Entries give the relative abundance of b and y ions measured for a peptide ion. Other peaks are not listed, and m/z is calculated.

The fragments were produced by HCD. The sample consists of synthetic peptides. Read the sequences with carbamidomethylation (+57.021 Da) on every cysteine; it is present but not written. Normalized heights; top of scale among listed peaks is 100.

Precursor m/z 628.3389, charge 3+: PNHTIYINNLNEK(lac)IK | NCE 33
147.1128 26 y1
212.1030 7 b2
225.6084 3 b4^2
260.1969 19 y2
282.1505 5 b5^2
349.1619 20 b3
352.2029 4 y5^2
363.6821 12 b6^2
450.2096 35 b4
460.3130 34 y3
534.2671 6 b9^2
563.2936 46 b5
589.3555 29 y4
703.3985 100 y5
726.3569 83 b6
816.4825 33 y6
839.4410 22 b7
930.5255 29 y7
953.4839 17 b8
1067.5269 12 b9
1157.6525 7 y9

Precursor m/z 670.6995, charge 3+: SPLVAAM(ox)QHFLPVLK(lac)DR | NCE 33
175.1190 24 y1
185.0921 34 b2
290.1459 3 y2
298.1761 41 b3
397.2445 11 b4
400.2372 4 y6^2
468.2816 4 b5
476.2395 3 b9^2
490.2620 6 y3
530.3135 3 y8^2
598.8430 10 y9^2
603.3461 9 y4
702.4145 5 y5
704.3763 5 b13^2
736.3900 5 y11^2
771.9085 13 y12^2
799.4672 100 y6
807.4271 36 y13^2
856.9612 29 y14^2
912.5513 36 y7
913.5033 8 y15^2
951.4717 11 b9
1059.6198 37 y8
1196.6786 24 y9
1211.6241 5 b11
1324.7372 5 y10

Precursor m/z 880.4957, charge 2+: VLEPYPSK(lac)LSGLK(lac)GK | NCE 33
147.1128 5 y1
204.1343 9 y2
213.1598 35 b2
342.2024 6 b3
404.2504 12 y3
439.2551 2 b4
487.7977 1 y8^2
517.3344 4 y4
531.3137 2 y9^2
574.3559 9 y5
579.8401 69 y10^2
602.3184 1 b5
661.3879 32 y6
709.8981 15 y12^2
774.4720 21 y7
974.5881 9 y8
1061.6201 12 y9
1158.6729 100 y10
1321.7362 9 y11
1418.7889 42 y12
1547.8315 4 y13

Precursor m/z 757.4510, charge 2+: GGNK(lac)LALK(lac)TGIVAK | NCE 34
115.0502 4 b2
147.1128 16 y1
218.1499 27 y2
229.0931 18 b3
317.2183 29 y3
429.2092 63 b4
430.3024 7 y4
487.3239 23 y5
514.2928 6 b9^2
542.2933 13 b5
588.3715 40 y6
613.3304 8 b6
726.4145 2 b7
788.4876 38 y7
901.5717 40 y8
972.6088 100 y9
1084.5997 2 b10
1085.6929 46 y10
1285.8090 4 y11

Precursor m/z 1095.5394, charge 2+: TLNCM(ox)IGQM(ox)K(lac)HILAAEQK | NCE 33
147.1128 100 y1
215.1390 56 b2
404.2140 73 y3
475.2511 85 y4
546.2882 70 y5

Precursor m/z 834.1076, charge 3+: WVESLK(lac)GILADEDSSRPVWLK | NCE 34
147.1128 67 y1
260.1969 39 y2
286.1550 65 b2
415.1976 25 b3
446.2762 23 y3
502.2296 10 b4
608.8196 10 y10^2
642.3973 17 y5
701.8517 17 y12^2
758.3937 41 y13^2
815.4298 23 b6
843.4465 50 y15^2
943.5045 46 y16^2
972.5625 43 y8
1043.5626 15 y18^2
1087.5895 27 y9
1108.0839 25 y19^2
1216.6321 45 y10
1331.6591 66 y11
1402.6962 100 y12
1515.7802 88 y13
1628.8643 12 y14
1685.8857 70 y15

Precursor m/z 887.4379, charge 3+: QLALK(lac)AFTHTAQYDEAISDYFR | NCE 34
175.1190 100 y1
242.1499 47 b2
243.1290 16 y3^2
313.1870 46 b3
426.2711 16 b4
485.2507 75 y3
600.2776 16 y4
687.3097 72 y5
800.3937 55 y6
871.4308 40 y7
1000.4734 77 y8
1017.9633 21 y17^2
1115.5004 50 y9
1118.0212 25 y18^2
1210.0819 23 y20^2
1278.5637 78 y10
1406.6223 37 y11
1477.6594 62 y12
1578.7070 50 y13
1715.7660 21 y14
1816.8137 16 y15

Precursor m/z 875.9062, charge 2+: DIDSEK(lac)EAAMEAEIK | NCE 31
147.1128 100 y1
229.1183 88 b2
260.1969 29 y2
344.1452 62 b3
389.2395 18 y3
431.1772 45 b4
445.1929 10 b7^2
460.2766 18 y4
496.2419 4 y9^2
560.2198 18 b5
589.3192 41 y5
596.2999 5 y10^2
704.3372 7 y12^2
720.3597 25 y6
746.3114 2 b13^2
760.3359 10 b6
791.3968 58 y7
818.3928 3 y14^2
862.4339 47 y8
960.4156 1 b8
991.4765 72 y9
1031.4528 10 b9
1191.5925 52 y10
1320.6351 17 y11
1407.6672 17 y12

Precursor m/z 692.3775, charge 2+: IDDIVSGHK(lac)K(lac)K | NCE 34
147.1128 7 y1
229.1183 20 b2
344.1452 100 b3
347.2289 12 y2
414.7323 6 y6^2
457.2293 11 b4
464.2665 6 y7^2
520.8086 6 y8^2
547.3450 19 y3
556.2977 1 b5
578.3220 11 y9^2
635.8355 8 y10^2
684.4039 11 y4
700.3512 1 b7
741.4254 27 y5
828.4574 70 y6
837.4101 2 b8
927.5258 57 y7
1037.5262 2 b9
1040.6099 8 y8
1155.6368 11 y9
1237.6423 2 b10
1270.6637 12 y10

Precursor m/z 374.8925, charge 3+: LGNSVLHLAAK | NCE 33
147.1128 100 y1
171.1128 4 b2
218.1499 15 y2
270.1686 3 y5^2
289.1870 11 y3
326.7107 5 y6^2
402.2711 20 y4
419.7609 2 y8^2
539.3300 20 y5
652.4141 19 y6
751.4825 7 y7
838.5145 4 y8

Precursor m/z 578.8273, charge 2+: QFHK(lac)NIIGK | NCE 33
147.1128 33 y1
204.1343 100 y2
317.2183 28 y3
364.1797 5 b5^2
413.1932 12 b3
430.3024 5 y4
441.2638 30 y7^2
514.7980 9 y8^2
544.3453 16 y5
613.3093 6 b4
727.3522 13 b5
744.4614 24 y6
840.4363 13 b6
881.5203 26 y7